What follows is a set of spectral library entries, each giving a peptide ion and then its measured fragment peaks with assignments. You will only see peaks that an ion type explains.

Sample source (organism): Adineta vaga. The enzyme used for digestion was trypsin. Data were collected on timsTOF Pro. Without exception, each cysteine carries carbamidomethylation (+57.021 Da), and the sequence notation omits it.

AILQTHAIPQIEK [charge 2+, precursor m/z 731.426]
226.1185	74	int(PQ)
276.1547	49	y2
339.2038	50	int(IPQ)
389.2422	146	y3
426.2727	131	b4
468.2458	35	int(PQIE)
468.2685	49	y8 2+
509.3110	55	b5-H2O
517.2943	47	y4
527.3188	58	b5
573.8128	33	y10-H2O 2+
574.3062	87	y10-NH3 2+
582.8248	102	y10 2+
614.3529	999	y5
636.3793	76	a6
639.3669	264	y11 2+
639.8677	293	y11 2+ isotope
646.3666	140	b6-H2O
664.3820	200	b6
707.4213	54	a7
722.4198	45	p-H2O 2+
722.9206	71	p-NH3 2+
727.4356	202	y6
735.4142	455	b7
798.4733	256	y7
820.5033	79	a8
848.4987	700	b8
935.5339	294	y8
1036.5879	150	y9
1073.6119	110	b10
1164.6466	90	y10
1186.6956	60	b11
1315.7333	34	b12
Estimated confidence: 99%

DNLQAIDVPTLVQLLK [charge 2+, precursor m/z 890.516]
230.0771	152	b2
313.1875	54	int(LQA)
315.1689	43	a3
343.1626	325	b3
373.2825	39	y3
428.2155	62	int(QAID)
453.2124	35	b4-H2O
454.1949	146	b4-NH3
471.2213	375	b4
501.3407	167	y4
514.2640	65	a5
524.2457	55	b5-H2O
525.2321	317	b5-NH3
539.3228	38	int(PTLVQ)
542.2581	669	b5
600.4086	106	y5
627.3479	91	a6
638.3123	190	b6-NH3
652.4025	91	int(PTLVQL)
655.3428	290	b6
710.4348	70	y13-H2O 2+
713.4907	34	y6
719.4374	74	y13 2+
752.3613	54	b7-H2O
770.3688	172	b7
814.5450	48	y7
852.4091	104	b8-NH3
869.4374	193	b8
882.0085	39	p-NH3 2+
911.5920	999	y8
1010.6613	199	y9
1125.6874	519	y10
1238.7682	238	y11
1309.8091	199	y12
1437.8693	32	y13
Estimated confidence: 99%